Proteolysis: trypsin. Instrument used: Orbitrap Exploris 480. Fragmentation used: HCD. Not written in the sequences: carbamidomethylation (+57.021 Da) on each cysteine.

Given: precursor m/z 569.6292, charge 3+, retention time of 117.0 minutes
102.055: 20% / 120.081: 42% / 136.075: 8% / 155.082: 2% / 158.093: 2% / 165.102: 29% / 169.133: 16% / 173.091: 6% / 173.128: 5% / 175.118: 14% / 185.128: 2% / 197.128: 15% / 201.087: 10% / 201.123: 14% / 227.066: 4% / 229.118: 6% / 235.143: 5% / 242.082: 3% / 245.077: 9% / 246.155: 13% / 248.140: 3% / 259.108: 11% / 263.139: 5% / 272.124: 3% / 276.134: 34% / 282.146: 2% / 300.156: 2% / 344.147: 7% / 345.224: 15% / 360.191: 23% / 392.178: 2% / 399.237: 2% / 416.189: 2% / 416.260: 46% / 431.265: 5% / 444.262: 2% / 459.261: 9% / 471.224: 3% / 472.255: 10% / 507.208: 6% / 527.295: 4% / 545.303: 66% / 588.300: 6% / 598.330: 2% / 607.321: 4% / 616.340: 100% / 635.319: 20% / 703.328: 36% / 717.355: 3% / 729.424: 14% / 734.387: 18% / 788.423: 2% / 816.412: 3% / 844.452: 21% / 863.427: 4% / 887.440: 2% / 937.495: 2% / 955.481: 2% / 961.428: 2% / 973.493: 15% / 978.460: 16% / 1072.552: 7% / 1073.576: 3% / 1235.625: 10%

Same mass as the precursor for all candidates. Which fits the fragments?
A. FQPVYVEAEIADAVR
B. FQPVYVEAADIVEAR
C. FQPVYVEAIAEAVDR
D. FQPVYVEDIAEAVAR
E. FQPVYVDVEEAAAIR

Option: D; peptide: FQPVYVEDIAEAVAR.

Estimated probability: 0.99
Peaks accounted for: 102.055: E immonium, 120.081: F immonium, 136.075: Y immonium, 158.093: y(1)-NH3, 169.133: int. PV-CO, 173.091: int. AE-CO, 175.118: y(1), 185.128: int. IA, 197.128: int. PV, 201.087: int. AE, 201.123: int. VE-CO, 227.066: int. ED-H2O, 229.118: int. VE, 235.143: int. VY-CO, 245.077: int. ED, 246.155: y(2), 248.140: a(2), 259.108: b(2)-NH3, 263.139: int. VY, 272.124: int. AEA, 276.134: b(2), 300.156: int. DIA, 344.147: int. VED, 345.224: y(3), 360.191: int. PVY, 392.178: int. YVE, 399.237: y(4)-NH3, 416.260: y(4), 444.262: a(4), 459.261: int. PVYV, 472.255: b(4), 507.208: int. YVED, 527.295: y(5)-H2O, 545.303: y(5), 588.300: int. PVYVE, 598.330: y(6)-H2O, 607.321: a(5), 616.340: y(6), 635.319: b(5), 703.328: int. PVYVED, 717.355: b(6)-NH3, 729.424: y(7), 734.387: b(6), 844.452: y(8), 863.427: b(7), 955.481: y(9)-H2O, 961.428: b(8)-NH3, 973.493: y(9), 978.460: b(8), 1072.552: y(10), 1235.625: y(11)